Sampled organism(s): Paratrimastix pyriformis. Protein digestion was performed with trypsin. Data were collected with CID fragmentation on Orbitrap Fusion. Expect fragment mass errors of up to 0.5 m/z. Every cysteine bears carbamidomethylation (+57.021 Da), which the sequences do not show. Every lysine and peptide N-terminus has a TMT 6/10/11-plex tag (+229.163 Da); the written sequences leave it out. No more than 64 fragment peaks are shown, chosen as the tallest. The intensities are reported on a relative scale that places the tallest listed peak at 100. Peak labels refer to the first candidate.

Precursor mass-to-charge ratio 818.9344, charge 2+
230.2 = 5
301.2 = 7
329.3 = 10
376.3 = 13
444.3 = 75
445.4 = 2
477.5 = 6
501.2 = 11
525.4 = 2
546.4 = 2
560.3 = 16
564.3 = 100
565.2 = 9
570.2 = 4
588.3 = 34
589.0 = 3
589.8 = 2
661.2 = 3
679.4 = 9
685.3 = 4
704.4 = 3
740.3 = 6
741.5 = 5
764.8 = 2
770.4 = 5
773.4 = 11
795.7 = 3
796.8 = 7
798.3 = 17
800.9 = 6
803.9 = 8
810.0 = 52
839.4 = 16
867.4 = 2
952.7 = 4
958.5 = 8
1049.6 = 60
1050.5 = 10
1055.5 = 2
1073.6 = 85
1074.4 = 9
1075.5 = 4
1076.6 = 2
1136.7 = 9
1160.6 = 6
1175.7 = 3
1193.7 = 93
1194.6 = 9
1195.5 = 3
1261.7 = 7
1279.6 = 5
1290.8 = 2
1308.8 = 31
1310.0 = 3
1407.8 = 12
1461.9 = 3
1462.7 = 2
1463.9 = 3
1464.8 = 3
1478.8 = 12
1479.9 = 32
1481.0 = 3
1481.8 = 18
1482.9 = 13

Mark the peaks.
m/z 376.3: y1 +K
m/z 477.5: y2 +T
m/z 564.3: y3 +S
m/z 679.4: y4 +D
m/z 839.4: y5 +C
m/z 952.7: y6 +I
m/z 1049.6: y7 +P
m/z 525.4: y7++
m/z 1136.7: y8 +S
m/z 1193.7: y9 +G
m/z 1308.8: y10 +D
m/z 329.3: b1 +V
m/z 444.3: b2 +D
m/z 501.2: b3 +G
m/z 588.3: b4 +S
m/z 685.3: b5 +P
m/z 798.3: b6 +I
m/z 958.5: b7 +C
m/z 1073.6: b8 +D
m/z 1160.6: b9 +S
m/z 1261.7: b10 +T
m/z 546.4: y3-H2O
m/z 1175.7: y9-H2O
m/z 1290.8: y10-H2O
m/z 570.2: b4-H2O
m/z 1055.5: b8-H2O
m/z 301.2: a1
m/z 560.3: a4
m/z 810.0: prec-H2O++
m/z 445.4: b2 13C
m/z 565.2: y3 13C
m/z 1050.5: y7 13C
m/z 1194.6: y9 13C
m/z 1310.0: y10 13C

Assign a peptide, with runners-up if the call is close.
{"VDGSPICDSTK": "99%"}

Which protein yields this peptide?
Galectin (PAPYR_8067, A0ABQ8UE05), residues 186 to 196.

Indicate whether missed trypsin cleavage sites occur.
No missed sites.